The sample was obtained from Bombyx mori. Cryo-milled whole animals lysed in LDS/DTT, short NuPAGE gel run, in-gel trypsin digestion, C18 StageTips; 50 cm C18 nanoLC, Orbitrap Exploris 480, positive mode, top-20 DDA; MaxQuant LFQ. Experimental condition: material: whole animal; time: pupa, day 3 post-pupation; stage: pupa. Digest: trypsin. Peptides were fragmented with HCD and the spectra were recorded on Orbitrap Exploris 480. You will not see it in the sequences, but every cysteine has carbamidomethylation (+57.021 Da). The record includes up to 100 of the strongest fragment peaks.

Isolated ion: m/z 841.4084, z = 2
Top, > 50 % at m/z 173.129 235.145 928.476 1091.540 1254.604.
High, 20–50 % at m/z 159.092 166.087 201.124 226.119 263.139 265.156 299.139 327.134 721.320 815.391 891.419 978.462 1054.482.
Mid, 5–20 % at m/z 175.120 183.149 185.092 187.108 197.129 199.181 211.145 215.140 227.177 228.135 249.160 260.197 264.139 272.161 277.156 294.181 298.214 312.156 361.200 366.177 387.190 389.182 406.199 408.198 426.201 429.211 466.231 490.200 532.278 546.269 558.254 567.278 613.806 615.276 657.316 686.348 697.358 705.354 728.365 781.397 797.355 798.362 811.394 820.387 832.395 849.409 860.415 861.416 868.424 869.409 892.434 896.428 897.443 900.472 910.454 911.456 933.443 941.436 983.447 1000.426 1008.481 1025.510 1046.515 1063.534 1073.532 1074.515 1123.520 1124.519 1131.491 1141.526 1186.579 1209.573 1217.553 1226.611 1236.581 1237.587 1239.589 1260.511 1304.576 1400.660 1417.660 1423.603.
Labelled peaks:
166.09 y(1)
265.16 y(2)
201.12 b(2)
272.16 b(3)
387.19 b(4)
558.25 b(6)
686.35 b(7)
815.39 b(8)
408.20 b(8)++
928.48 b(9)
1091.54 b(10)
546.27 b(10)++
1254.60 b(11)
1417.66 b(12)
978.46 y(7)-H2O
426.20 b(5)-H2O
798.36 b(8)-NH3
911.46 b(9)-NH3
1073.53 b(10)-H2O
1074.52 b(10)-NH3
1236.58 b(11)-H2O
1237.59 b(11)-NH3
173.13 a(2)
1226.61 a(11)
235.15 internal YV-CO
249.16 internal IY-CO
263.14 internal YV
277.16 internal IY
299.14 internal YY-CO
327.13 internal YY
406.20 internal EIY
429.21 internal GNKE
490.20 internal YYY
Sequence: SLADGNKEIYYYVF - 0.99
PTMs: none
Chemical formula: C80H112N16O24
Mass error: -0.8 ppm
Intensity explained: 57%
Cleavages seen: 11 of 13
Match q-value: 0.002
Protein: Carboxylic ester hydrolase (A0A8R2AJI1)
Location: 402-415
Neutral mass: 1680.802 Da
Cleavage: one end was not made by the enzyme